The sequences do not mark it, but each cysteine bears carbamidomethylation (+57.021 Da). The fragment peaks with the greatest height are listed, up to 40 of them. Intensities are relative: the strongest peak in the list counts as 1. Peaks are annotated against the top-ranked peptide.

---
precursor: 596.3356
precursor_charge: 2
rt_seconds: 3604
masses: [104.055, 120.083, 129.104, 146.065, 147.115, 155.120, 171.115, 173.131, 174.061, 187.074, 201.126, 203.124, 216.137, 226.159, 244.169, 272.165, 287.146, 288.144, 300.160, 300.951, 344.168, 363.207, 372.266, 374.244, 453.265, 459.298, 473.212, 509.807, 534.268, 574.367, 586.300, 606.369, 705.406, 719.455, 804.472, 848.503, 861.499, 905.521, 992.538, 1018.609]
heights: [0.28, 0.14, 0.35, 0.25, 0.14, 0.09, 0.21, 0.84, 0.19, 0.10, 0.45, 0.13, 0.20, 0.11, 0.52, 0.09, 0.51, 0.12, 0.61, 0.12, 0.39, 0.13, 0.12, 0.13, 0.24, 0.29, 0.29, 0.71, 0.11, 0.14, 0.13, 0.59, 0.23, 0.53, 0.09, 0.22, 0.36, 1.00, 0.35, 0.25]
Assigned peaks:
905.52 → y8
509.81 → y9++
300.16 → int LGE
606.37 → y5
719.46 → y6
244.17 → y2
287.15 → b2
344.17 → b3
129.10 → y1-H2O
473.21 → b4
459.30 → y4
104.06 → imm M
1018.61 → y9
146.07 → a1
453.27 → y8++
848.50 → y7
171.12 → int LG
216.14 → int SK
174.06 → b1
147.12 → y1
120.08 → imm F
363.21 → int FSK
586.30 → b5
372.27 → y3
226.16 → y2-H2O
187.07 → int GE
Suggested sequence: (ac)-MLGELFSKPK
Match probability: 99%
Formula: C55H90N12O15S
Theoretical neutral mass: 1190.6369 Da
Mass error: +16.5 ppm
Cleavages seen: 9 of 9
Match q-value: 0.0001
From protein: Acetyl-coenzyme A carboxylase carboxyl transferase subunit beta (accD, A0A2X0QC85)
Residues: 1-10
Species: Brochothrix thermosphacta
Measured neutral mass: 1190.657 Da
Looks chimeric with: SIMGVMSLGIGK [z=2] - b2 201.13, y4 374.24, y6 574.37, y7 705.41, y8 804.47, y9 861.50, y10 992.54

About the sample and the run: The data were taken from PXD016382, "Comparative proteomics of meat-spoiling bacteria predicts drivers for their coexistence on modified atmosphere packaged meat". The sample: material: bacterial cells; medium: meat simulation medium; time: exponential growth phase. Digestion enzyme: trypsin. The mass spectrometer used was Q Exactive HF-X, with HCD as the fragmentation method.